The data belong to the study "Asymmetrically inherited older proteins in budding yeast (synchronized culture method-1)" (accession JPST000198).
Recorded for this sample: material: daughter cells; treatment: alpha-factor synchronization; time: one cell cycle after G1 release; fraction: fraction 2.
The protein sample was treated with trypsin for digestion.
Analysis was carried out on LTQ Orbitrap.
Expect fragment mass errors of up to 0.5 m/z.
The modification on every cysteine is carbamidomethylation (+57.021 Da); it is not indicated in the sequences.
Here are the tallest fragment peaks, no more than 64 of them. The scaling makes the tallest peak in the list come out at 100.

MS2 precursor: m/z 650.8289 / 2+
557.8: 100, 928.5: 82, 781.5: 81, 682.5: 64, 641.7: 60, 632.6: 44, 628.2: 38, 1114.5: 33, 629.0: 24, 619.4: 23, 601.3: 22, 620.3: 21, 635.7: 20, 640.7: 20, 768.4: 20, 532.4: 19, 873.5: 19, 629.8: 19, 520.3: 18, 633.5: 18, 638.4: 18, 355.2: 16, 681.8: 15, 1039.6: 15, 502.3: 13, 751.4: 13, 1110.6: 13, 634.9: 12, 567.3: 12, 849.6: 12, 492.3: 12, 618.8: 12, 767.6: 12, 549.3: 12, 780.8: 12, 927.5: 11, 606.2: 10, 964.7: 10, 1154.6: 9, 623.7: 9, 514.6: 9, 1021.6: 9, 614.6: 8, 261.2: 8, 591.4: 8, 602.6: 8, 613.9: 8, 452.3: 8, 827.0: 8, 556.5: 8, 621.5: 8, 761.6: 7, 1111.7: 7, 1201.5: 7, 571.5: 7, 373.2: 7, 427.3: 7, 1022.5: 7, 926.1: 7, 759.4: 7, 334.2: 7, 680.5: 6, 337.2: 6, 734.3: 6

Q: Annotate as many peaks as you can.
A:
m/z 337.2: y3
m/z 452.3: y4
m/z 567.3: y5
m/z 682.5: y6
m/z 781.5: y7
m/z 928.5: y8
m/z 1114.5: y9
m/z 557.8: y9²⁺
m/z 1201.5: y10
m/z 373.2: b3
m/z 520.3: b4
m/z 619.4: b5
m/z 734.3: b6
m/z 849.6: b7
m/z 355.2: b3-H2O
m/z 502.3: b4-H2O
m/z 492.3: a4
m/z 591.4: a5
m/z 601.3: b5-H2O or y10²⁺
m/z 641.7: p-H2O²⁺

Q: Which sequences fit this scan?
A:
1) VSWFVDDDALK[Label:13C(6)] - 99%